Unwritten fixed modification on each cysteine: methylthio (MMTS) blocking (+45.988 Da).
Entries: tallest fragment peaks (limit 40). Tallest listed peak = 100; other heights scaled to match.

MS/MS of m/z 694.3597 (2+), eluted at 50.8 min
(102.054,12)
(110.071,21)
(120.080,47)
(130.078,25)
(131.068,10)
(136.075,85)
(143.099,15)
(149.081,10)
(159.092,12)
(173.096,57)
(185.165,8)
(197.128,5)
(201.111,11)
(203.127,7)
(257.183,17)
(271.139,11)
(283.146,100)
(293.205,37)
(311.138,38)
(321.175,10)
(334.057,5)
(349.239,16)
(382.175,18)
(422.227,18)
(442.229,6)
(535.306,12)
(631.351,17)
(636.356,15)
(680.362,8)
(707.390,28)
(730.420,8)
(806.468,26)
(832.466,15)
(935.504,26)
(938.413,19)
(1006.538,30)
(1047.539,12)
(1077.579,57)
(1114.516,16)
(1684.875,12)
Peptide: YFAAEVATLTSSK
Estimated confidence: 99%
Modified residues: none
Calculated mass: 1386.7031 Da
Precursor mass error: +1.3 ppm
Bonds covered: 9 of 12
Peak identities: 321.175 is y3 | 422.227 is y4 | 535.306 is y5 | 636.356 is y6 | 707.390 is y7 | 806.468 is y8 | 935.504 is y9 | 1006.538 is y10 | 1077.579 is y11 | 311.138 is b2 | 382.175 is b3 | 283.146 is a2 | 102.054 is E immonium | 120.080 is F immonium | 136.075 is Y immonium

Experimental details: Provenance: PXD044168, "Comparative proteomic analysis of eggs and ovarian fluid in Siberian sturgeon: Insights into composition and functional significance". Species sampled: Acipenser baerii. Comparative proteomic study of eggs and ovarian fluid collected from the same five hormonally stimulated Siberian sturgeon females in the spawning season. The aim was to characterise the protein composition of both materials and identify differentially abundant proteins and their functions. Digestion was done with trypsin. The mass spectrometer used for acquisition was Orbitrap Exploris 480.